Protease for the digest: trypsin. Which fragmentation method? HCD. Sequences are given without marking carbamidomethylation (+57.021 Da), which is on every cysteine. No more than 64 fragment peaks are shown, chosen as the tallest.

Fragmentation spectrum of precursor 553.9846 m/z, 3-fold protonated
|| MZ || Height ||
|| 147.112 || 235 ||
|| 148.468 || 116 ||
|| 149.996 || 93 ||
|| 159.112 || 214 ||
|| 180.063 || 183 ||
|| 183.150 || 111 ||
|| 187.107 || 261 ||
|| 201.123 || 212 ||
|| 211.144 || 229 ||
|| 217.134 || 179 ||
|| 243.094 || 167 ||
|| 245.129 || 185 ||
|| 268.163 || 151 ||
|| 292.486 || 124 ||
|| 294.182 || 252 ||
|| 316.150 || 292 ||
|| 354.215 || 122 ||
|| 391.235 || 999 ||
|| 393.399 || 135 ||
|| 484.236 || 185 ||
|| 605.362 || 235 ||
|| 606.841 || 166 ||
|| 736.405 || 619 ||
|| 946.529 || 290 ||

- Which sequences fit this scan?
  1. VSVTVDLPLMLTPFK 99%

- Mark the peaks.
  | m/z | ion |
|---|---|
| 147.112 | y1 |
| 294.182 | y2 |
| 391.235 | y3 |
| 605.362 | y5 |
| 736.405 | y6 |
| 946.529 | y8 |
| 187.107 | b2 |
| 268.163 | b3-H2O |
| 159.112 | a2 |
| 183.150 | int LP-CO |
| 201.123 | int VT |
| 211.144 | int LP |
| 245.129 | int LM |
| 316.150 | int TVD |

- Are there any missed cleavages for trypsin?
  Count: 0.

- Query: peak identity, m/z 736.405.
  Ion: y6. m/z: 736.405. Corresponds to the last 6 residues (MLTPFK), charge 1+.

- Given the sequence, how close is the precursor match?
  Against the calculated m/z of 553.9845, the error is +0.2 ppm.